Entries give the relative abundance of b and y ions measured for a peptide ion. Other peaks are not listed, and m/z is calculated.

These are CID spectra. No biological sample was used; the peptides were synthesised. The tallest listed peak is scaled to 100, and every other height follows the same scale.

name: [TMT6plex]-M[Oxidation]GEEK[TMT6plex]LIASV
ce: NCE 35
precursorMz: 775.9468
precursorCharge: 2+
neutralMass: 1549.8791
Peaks
{377.206, 4} = b1
{525.289, 8} = b5 2+
{559.337, 4} = y8 2+
{563.270, 7} = b3
{581.831, 38} = b6 2+
{587.848, 2} = y9 2+
{638.373, 93} = b7 2+
{673.891, 100} = b8 2+
{692.312, 9} = b4
{717.407, 57} = b9 2+
{859.581, 11} = y6
{988.624, 11} = y7
{1117.667, 2} = y8
{1174.688, 10} = y9
END

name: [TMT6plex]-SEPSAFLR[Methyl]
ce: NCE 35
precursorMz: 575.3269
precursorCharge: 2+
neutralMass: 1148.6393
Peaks
{189.135, 17} = y1
{302.219, 3} = y2
{317.202, 15} = b1
{417.229, 2} = y7 2+
{446.245, 68} = b2
{449.287, 2} = y3
{520.324, 3} = y4
{543.298, 5} = b3
{607.356, 3} = y5
{630.330, 7} = b4
{701.367, 39} = b5
{704.409, 100} = y6
{833.452, 15} = y7
{848.435, 67} = b6
{961.519, 54} = b7
END

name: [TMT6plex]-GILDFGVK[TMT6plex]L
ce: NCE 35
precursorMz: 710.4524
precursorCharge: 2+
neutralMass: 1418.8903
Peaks
{287.192, 9} = b1
{400.276, 17} = b2
{489.360, 17} = y2
{513.360, 12} = b3
{588.428, 7} = y3
{628.387, 100} = b4
{644.905, 41} = b8 2+
{645.450, 37} = y4
{775.455, 9} = b5
{792.518, 88} = y5
{832.477, 9} = b6
{907.545, 18} = y6
{931.545, 12} = b7
{1020.629, 20} = y7
{1133.713, 5} = y8
END

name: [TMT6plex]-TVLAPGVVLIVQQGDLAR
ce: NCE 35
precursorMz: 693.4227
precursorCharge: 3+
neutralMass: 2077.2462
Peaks
{246.156, 21} = y2
{330.177, 5} = y6 2+
{331.218, 5} = b1
{359.240, 19} = y3
{394.206, 5} = y7 2+
{430.286, 2} = b2
{443.741, 5} = y8 2+
{474.267, 48} = y4
{500.283, 7} = y9 2+
{531.289, 100} = y5
{543.370, 17} = b3
{556.825, 19} = y10 2+
{606.359, 24} = y11 2+
{614.407, 40} = b4
{655.893, 48} = y12 2+
{659.347, 93} = y6
{711.460, 10} = b5
{732.930, 17} = y14 2+
{768.482, 12} = b6
{787.406, 100} = y7
{824.991, 5} = y16 2+
{867.550, 29} = b7
{874.525, 7} = y17 2+
{886.474, 57} = y8
{966.619, 24} = b8
{999.558, 24} = y9
{1079.703, 17} = b9
{1112.642, 10} = y10
{1192.787, 21} = b10
{1211.711, 2} = y11
{1291.855, 17} = b11
END

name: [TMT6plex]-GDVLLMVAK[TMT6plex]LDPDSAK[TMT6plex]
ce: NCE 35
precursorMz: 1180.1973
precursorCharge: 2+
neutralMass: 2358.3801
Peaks
{376.276, 5} = y1
{402.219, 7} = b2
{447.313, 2} = y2
{501.287, 4} = b3
{534.345, 30} = y3
{614.371, 7} = b4
{649.372, 1} = y4
{701.919, 2} = y9 2+
{727.455, 11} = b5
{746.425, 85} = y5
{749.975, 2} = b10 2+
{807.489, 15} = b11 2+
{816.973, 1} = y11 2+
{858.496, 12} = b6
{861.452, 9} = y6
{873.515, 2} = y12 2+
{913.529, 10} = b13 2+
{930.057, 2} = y13 2+
{957.045, 2} = b14 2+
{957.564, 12} = b7
{974.536, 8} = y7
{979.592, 10} = y14 2+
{992.563, 1} = b15 2+
{1028.601, 8} = b8
{1037.105, 1} = y15 2+
{1331.793, 9} = y8
{1385.859, 13} = b9
{1402.831, 11} = y9
{1498.943, 13} = b10
{1501.899, 6} = y10
{1613.970, 100} = b11
{1632.939, 7} = y11
{1746.024, 2} = y12
{1826.050, 17} = b13
{1859.108, 1} = y13
{1958.176, 2} = y14
{1984.119, 2} = b15
END

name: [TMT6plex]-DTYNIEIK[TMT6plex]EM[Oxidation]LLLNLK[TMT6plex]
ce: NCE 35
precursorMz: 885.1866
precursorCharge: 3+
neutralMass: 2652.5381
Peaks
{376.276, 75} = y1
{603.403, 50} = y3
{716.487, 75} = y4
{718.414, 50} = b8 2+
{782.935, 100} = b9 2+
{829.571, 50} = y5
{845.041, 50} = y10 2+
{856.453, 50} = b10 2+
{912.995, 50} = b11 2+
{942.655, 50} = y6
{965.478, 50} = b6
{969.537, 100} = b12 2+
{1026.079, 50} = b13 2+
{1083.100, 25} = b14 2+
{1139.642, 50} = b15 2+
{1155.181, 75} = y15 2+
END

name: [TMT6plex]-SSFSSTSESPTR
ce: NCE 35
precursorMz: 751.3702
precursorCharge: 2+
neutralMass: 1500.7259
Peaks
{276.167, 2} = y2
{317.202, 12} = b1
{338.667, 3} = y6 2+
{373.219, 12} = y3
{404.234, 14} = b2
{432.707, 2} = y8 2+
{460.251, 100} = y4
{476.223, 4} = y9 2+
{551.303, 17} = b3
{589.294, 6} = y5
{638.335, 18} = b4
{676.326, 23} = y6
{725.367, 14} = b5
{777.374, 8} = y7
{826.414, 12} = b6
{864.406, 13} = y8
{913.446, 13} = b7
{951.438, 24} = y9
{1042.489, 87} = b8
{1098.506, 22} = y10
{1129.521, 42} = b9
{1185.538, 19} = y11
{1327.621, 29} = b11
END

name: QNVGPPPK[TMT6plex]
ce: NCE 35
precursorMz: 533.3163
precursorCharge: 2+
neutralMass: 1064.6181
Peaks
{243.109, 12} = b2
{334.221, 100} = y4 2+
{342.177, 27} = b3
{362.731, 35} = y5 2+
{376.276, 19} = y1
{399.199, 24} = b4
{412.266, 21} = y6 2+
{469.287, 13} = y7 2+
{473.328, 32} = y2
{496.251, 14} = b5
{570.381, 30} = y3
{593.304, 4} = b6
{667.434, 61} = y4
{690.357, 9} = b7
{724.456, 69} = y5
{823.524, 14} = y6
{937.567, 1} = y7
END

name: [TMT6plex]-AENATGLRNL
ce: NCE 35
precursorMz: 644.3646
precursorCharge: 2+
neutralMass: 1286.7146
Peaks
{246.145, 3} = y2
{301.207, 30} = b1
{402.246, 16} = y3
{429.743, 5} = y8 2+
{430.250, 38} = b2
{494.265, 8} = y9 2+
{515.330, 11} = y4
{521.796, 100} = b8 2+
{544.293, 32} = b3
{572.352, 22} = y5
{578.817, 57} = b9 2+
{615.330, 51} = b4
{673.399, 16} = y6
{716.378, 38} = b5
{744.436, 19} = y7
{773.399, 49} = b6
{858.479, 54} = y8
{886.483, 62} = b7
{987.522, 38} = y9
{1042.584, 3} = b8
END

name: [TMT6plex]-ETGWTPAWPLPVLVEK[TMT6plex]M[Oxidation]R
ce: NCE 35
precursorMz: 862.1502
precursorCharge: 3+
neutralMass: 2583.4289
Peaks
{608.868, 43} = y8 2+
{703.361, 43} = b4
{713.936, 43} = y10 2+
{804.409, 100} = b5
{806.976, 14} = y11 2+
{891.021, 29} = y13 2+
{941.545, 14} = y14 2+
{972.499, 100} = b7
{1158.578, 71} = b8
{1216.729, 71} = y8
{1368.715, 29} = b10
{1426.865, 43} = y10
END